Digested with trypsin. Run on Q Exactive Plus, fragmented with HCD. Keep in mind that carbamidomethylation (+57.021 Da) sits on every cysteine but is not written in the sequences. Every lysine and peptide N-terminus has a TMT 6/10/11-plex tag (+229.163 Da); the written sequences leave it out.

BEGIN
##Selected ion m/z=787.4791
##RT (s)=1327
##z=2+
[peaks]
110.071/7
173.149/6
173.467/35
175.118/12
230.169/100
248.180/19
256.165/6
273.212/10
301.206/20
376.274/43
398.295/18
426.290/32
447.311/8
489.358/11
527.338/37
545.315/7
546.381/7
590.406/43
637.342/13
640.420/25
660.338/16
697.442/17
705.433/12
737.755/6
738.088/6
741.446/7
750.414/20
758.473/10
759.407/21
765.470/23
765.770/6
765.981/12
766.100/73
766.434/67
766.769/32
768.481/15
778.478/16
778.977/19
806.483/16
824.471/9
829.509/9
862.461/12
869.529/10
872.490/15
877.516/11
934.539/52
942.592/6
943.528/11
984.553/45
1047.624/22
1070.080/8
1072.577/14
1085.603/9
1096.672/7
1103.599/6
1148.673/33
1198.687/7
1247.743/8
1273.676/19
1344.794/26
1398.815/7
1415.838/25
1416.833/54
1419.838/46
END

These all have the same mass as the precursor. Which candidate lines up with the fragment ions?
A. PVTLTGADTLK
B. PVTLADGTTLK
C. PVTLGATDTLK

PVTLGATDTLK, listed as C. Matched ions (b and y): 15 for A, 13 for B and 19 for C.

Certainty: 0.99
Matched peaks: 376.27 y1; 489.36 y2; 590.41 y3; 705.43 y4; 806.48 y5; 877.52 y6; 934.54 y7; 1047.62 y8; 1148.67 y9; 1247.74 y10; 426.29 b2; 527.34 b3; 640.42 b4; 697.44 b5; 768.48 b6; 869.53 b7; 984.55 b8; 1085.60 b9; 1198.69 b10; 398.30 a2; 778.48 precursor-H2O 2+; 230.17 intact tag; 778.98 precursor-H2O 2+ 13C